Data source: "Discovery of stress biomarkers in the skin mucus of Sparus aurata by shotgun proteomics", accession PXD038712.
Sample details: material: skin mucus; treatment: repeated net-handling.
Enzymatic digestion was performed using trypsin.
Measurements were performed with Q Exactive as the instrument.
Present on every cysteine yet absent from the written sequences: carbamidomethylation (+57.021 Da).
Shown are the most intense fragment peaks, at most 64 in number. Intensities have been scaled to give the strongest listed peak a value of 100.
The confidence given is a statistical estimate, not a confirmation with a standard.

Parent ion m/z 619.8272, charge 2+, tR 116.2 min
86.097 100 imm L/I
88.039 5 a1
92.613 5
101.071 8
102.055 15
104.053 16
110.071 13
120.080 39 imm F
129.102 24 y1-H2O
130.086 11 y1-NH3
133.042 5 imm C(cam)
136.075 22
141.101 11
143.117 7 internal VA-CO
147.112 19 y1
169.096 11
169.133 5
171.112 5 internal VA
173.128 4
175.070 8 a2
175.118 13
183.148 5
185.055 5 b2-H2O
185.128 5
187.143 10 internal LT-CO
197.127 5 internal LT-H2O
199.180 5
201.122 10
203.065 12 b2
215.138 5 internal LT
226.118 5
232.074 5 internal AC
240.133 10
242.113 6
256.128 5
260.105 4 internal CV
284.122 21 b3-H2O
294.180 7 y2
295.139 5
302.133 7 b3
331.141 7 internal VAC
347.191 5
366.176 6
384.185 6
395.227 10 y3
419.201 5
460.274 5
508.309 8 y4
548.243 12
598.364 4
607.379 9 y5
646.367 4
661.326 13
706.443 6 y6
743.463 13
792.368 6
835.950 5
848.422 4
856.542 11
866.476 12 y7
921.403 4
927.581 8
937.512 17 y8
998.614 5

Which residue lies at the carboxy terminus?
Lysine, K.

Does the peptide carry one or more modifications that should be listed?
None.

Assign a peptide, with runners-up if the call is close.
1) DSVACVVLTFK (99%)

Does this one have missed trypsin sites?
It has none.

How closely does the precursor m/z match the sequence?
The m/z should be 619.8261 in theory, so the error is +1.8 ppm.

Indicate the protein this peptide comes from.
Glucose-6-phosphate 1-dehydrogenase (G6PD, A0A671W2T6), residues 255 to 265.

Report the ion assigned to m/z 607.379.
The ion y5 gives the peak at m/z 607.379; it corresponds to the last 5 residues (VLTFK), charge 1+.